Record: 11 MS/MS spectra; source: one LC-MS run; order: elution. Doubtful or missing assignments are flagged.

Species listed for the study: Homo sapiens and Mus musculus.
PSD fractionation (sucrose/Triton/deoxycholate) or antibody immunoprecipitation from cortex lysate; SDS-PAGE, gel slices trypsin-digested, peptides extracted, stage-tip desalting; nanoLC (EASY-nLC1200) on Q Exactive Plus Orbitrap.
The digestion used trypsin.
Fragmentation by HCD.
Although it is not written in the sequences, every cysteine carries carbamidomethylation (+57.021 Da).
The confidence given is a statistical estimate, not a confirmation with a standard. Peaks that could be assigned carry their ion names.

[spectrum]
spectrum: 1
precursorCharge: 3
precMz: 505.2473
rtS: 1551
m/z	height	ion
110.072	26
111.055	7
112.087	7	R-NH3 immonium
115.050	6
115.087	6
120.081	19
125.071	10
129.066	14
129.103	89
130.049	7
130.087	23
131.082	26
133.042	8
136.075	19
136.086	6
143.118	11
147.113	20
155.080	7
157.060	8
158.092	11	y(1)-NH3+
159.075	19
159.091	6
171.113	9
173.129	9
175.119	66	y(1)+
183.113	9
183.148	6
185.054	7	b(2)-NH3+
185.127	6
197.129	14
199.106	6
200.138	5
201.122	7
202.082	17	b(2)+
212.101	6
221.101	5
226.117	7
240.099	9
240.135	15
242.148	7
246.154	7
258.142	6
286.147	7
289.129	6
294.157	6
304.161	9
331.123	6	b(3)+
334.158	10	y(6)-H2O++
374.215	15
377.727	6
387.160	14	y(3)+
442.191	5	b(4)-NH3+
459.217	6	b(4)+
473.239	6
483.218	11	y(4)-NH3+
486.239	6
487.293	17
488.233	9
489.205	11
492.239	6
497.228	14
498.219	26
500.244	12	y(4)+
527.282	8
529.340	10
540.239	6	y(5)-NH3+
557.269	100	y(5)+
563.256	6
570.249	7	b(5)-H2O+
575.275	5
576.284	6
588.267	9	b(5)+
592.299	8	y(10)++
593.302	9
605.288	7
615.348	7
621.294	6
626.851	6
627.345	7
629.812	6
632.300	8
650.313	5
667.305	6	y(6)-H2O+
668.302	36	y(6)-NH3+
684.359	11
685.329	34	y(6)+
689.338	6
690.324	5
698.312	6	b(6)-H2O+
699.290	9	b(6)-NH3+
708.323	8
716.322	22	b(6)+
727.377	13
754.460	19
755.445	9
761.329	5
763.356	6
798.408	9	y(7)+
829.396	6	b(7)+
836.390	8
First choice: SNEKEQLQGLN(-17.03)DR
Reliability: more likely than not, 70%

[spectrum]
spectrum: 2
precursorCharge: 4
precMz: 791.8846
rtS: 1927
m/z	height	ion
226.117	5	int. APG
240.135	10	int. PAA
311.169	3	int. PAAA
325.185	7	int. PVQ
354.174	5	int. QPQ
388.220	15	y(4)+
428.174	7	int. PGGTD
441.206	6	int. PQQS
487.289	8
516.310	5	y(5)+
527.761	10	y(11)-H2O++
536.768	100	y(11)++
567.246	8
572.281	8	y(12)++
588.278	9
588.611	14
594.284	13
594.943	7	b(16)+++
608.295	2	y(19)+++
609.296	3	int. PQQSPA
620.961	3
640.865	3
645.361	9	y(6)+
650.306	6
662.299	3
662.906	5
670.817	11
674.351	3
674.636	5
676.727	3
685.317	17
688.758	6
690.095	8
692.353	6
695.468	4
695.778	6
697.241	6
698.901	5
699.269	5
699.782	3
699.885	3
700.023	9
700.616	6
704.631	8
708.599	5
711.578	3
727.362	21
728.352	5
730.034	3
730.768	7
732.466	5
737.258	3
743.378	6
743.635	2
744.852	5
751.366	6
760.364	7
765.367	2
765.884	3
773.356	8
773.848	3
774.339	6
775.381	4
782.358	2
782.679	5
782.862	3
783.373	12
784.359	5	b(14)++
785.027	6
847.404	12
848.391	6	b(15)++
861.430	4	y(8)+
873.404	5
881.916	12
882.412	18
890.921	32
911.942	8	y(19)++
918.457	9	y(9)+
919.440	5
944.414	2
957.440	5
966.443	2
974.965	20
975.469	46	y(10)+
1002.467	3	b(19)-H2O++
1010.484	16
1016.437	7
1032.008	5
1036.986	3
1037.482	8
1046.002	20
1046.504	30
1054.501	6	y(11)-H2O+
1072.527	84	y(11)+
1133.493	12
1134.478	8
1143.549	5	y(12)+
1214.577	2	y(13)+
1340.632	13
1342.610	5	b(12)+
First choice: (+27.99)-M(+15.99)EEGGRDKAPVQPQQSPAAAPGGTDEKPSGK
Reliability: less likely, 20%
Runners-up: M(+15.99)EEGGRDK(+27.99)APVQPQQSPAAAPGGTDEKPSGK - less likely, 15%
Positional isomers that this scan does not fully resolve.

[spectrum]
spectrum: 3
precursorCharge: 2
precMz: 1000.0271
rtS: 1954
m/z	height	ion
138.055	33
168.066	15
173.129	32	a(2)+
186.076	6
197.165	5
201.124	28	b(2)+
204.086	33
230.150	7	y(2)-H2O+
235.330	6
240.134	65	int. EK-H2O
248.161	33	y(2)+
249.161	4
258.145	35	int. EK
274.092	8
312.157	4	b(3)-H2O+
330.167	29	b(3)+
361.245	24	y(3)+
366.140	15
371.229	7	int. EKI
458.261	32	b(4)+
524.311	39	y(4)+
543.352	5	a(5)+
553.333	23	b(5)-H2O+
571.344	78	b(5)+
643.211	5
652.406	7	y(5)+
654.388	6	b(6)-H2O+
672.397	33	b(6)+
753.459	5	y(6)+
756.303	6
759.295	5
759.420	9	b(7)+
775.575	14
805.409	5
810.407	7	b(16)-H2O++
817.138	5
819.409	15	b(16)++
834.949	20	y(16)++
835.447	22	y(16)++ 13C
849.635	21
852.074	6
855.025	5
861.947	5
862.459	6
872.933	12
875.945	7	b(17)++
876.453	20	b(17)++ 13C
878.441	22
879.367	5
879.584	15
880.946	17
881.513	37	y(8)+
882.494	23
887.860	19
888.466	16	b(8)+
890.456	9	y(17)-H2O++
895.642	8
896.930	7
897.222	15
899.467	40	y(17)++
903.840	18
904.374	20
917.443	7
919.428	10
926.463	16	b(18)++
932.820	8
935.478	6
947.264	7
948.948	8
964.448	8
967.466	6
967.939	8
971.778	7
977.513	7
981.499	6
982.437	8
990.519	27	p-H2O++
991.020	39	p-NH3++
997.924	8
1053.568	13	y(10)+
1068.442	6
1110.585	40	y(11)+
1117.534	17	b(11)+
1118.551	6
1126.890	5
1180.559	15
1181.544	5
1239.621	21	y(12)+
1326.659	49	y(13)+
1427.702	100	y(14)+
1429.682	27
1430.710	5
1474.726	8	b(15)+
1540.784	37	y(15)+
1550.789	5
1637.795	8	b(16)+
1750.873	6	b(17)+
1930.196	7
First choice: TVEKITSEGGDGATKYITK selected as M+1
Reliability: almost certain, 99%

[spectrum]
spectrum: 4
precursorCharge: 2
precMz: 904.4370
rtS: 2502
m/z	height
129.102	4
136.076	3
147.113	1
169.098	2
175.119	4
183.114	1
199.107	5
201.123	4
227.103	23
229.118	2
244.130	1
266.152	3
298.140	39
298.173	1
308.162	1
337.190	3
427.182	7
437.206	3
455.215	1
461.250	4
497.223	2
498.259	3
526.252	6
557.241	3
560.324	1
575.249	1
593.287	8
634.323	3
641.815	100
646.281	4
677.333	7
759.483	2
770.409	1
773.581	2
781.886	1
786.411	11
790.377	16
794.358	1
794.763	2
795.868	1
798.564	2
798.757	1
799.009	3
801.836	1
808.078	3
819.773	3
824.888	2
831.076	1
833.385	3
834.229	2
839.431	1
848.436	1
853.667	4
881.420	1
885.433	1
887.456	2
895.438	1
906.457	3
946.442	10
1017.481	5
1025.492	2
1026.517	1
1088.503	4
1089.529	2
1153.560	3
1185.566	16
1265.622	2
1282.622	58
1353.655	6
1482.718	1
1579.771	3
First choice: not identified

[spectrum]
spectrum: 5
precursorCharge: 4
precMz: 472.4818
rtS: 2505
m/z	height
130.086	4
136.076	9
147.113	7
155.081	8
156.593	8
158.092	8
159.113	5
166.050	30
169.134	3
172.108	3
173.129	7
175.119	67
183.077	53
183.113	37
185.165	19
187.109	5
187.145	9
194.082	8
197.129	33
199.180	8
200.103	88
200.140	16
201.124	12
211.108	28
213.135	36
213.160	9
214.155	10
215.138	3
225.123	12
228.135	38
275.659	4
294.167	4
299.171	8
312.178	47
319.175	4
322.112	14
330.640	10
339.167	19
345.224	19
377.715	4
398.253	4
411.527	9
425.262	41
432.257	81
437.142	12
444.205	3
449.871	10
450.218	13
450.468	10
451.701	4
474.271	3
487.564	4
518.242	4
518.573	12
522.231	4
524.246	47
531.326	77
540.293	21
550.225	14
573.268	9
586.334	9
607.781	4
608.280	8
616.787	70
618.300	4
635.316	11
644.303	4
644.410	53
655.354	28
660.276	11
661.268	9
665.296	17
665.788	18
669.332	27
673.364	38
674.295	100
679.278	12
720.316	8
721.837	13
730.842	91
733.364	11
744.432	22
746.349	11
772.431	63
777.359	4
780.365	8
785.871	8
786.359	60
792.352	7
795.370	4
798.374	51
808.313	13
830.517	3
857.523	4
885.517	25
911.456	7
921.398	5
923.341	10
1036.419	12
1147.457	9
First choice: none found

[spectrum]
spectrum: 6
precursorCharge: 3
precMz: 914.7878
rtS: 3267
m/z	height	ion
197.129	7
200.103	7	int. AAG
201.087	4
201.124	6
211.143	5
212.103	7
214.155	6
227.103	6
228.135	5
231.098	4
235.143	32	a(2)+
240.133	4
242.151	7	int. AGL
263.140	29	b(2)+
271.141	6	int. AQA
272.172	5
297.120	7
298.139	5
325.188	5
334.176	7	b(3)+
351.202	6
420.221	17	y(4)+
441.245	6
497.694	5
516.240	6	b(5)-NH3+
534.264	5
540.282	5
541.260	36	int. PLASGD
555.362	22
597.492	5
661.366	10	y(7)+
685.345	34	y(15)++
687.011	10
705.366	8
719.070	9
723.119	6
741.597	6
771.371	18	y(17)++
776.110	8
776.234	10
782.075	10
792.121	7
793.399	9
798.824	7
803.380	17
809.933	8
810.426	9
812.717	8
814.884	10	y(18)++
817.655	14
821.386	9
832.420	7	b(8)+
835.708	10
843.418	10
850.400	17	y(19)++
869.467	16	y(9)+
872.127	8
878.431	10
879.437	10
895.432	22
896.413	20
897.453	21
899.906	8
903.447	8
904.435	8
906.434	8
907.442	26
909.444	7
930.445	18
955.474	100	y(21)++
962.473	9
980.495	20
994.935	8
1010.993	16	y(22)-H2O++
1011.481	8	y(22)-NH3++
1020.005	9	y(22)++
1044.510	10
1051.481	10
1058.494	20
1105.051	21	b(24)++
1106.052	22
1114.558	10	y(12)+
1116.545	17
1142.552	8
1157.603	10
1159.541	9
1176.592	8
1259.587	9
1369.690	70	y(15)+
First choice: YVAQAGLEPLASGDPSASASHAAGITGSR selected as M+1
Reliability: highly likely, 90%

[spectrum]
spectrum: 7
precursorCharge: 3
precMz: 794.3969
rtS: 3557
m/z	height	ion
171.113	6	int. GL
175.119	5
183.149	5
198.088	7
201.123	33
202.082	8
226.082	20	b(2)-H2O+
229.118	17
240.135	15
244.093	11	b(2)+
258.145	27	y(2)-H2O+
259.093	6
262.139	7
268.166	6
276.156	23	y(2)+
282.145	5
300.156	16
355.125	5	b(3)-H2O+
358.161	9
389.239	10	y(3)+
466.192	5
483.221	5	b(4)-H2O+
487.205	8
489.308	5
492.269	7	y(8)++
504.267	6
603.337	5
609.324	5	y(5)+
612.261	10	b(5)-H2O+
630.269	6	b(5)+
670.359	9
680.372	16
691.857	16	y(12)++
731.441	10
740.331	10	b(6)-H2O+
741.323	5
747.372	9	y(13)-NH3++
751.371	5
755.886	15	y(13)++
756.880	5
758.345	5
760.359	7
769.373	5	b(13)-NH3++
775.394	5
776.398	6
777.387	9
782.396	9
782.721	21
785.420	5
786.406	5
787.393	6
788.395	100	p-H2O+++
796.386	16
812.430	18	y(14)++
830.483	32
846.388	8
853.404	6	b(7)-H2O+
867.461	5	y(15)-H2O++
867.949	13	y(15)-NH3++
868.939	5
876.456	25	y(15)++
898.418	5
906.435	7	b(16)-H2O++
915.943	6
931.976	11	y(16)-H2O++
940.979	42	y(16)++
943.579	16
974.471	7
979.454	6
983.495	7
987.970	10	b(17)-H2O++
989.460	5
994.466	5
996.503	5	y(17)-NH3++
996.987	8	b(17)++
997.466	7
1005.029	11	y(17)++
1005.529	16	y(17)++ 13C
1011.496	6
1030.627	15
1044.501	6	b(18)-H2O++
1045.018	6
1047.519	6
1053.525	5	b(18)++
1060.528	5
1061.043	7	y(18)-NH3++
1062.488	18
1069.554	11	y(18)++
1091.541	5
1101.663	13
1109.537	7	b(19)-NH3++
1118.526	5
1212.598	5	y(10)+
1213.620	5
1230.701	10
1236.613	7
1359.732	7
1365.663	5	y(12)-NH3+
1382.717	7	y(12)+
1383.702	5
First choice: (+42.01)-SNEKEQLQGLNDRFAGYIEK
Reliability: highly likely, 90%

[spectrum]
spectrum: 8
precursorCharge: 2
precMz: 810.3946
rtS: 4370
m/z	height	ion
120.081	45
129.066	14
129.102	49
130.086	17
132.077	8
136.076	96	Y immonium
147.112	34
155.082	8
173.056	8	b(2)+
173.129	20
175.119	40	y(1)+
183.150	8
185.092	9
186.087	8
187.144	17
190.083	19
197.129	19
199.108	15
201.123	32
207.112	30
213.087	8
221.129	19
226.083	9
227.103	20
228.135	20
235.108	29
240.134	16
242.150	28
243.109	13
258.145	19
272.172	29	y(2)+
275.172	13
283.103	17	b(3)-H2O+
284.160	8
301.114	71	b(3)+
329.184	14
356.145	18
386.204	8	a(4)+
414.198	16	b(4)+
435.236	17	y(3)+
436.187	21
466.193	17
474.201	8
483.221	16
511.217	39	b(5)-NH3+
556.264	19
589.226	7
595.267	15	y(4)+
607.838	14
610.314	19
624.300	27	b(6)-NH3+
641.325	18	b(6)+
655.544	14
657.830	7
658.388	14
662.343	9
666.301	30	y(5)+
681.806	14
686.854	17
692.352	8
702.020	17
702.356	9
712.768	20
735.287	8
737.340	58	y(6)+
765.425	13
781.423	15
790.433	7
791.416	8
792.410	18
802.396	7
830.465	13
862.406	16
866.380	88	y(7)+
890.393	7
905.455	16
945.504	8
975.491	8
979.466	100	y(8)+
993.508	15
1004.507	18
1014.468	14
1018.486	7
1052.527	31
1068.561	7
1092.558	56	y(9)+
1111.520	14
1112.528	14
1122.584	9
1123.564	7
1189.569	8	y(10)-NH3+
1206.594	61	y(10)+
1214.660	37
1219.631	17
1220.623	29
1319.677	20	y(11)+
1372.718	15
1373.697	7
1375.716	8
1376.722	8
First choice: N(+0.98)GQLNLIEAACYPR
Reliability: almost certain, 98%

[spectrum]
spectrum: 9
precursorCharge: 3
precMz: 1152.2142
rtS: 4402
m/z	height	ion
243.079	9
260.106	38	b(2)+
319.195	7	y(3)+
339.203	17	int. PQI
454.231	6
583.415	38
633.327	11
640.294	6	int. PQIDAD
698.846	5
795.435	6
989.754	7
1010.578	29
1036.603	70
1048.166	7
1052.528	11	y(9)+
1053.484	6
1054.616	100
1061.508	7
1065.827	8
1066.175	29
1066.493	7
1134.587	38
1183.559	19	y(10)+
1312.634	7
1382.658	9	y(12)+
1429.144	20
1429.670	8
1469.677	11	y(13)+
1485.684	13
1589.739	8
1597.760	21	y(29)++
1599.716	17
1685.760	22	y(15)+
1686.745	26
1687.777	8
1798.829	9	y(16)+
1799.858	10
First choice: VCPQIDADNATDNKIISESAQMNEFETLTAK selected as M+1
Reliability: about even, 40%
Runners-up: VCPQIDADNATDN(+0.98)KIISESAQMNEFETLTAK - less likely, 25%; VCPQIDADN(+0.98)ATDNKIISESAQMNEFETLTAK - less likely, 25%
The 1 Da shift has two readings: isotope or deamidation.

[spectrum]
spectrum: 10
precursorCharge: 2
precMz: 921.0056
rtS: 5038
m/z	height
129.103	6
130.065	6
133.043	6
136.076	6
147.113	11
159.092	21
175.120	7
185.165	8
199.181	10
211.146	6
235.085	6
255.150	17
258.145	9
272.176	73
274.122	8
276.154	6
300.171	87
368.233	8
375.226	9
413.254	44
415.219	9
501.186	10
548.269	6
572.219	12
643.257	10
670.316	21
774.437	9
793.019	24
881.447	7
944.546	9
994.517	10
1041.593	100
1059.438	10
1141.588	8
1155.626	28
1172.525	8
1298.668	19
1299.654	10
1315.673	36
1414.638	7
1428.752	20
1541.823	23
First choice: no confident match

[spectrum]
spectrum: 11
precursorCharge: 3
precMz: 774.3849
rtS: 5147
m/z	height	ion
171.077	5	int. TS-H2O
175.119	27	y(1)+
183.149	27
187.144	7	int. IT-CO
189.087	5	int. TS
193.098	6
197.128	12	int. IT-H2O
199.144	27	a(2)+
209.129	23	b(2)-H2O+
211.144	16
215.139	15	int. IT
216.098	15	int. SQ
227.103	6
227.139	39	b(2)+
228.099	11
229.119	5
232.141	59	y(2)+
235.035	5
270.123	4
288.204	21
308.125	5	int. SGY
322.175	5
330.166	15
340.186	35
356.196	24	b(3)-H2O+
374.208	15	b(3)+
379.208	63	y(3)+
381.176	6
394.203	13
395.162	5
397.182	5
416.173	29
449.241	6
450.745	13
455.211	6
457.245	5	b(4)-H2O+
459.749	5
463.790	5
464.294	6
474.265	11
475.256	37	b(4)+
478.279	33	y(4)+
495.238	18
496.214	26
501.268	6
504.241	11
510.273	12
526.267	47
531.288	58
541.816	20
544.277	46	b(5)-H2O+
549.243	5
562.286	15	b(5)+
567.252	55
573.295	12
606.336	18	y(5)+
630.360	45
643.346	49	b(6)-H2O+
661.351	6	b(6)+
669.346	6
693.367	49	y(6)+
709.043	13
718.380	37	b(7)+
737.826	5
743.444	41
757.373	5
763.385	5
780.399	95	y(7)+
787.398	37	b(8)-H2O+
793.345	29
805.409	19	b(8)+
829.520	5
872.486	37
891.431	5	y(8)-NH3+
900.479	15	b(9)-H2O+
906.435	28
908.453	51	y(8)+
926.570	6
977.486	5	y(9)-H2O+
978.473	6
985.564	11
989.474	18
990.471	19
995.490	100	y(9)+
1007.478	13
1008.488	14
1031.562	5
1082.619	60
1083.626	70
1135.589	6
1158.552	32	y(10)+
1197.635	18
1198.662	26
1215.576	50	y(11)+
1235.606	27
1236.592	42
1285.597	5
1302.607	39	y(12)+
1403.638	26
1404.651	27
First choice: (+26.02)-LSFTSVGSITSGYSQSSQVFGR
Reliability: highly likely, 85%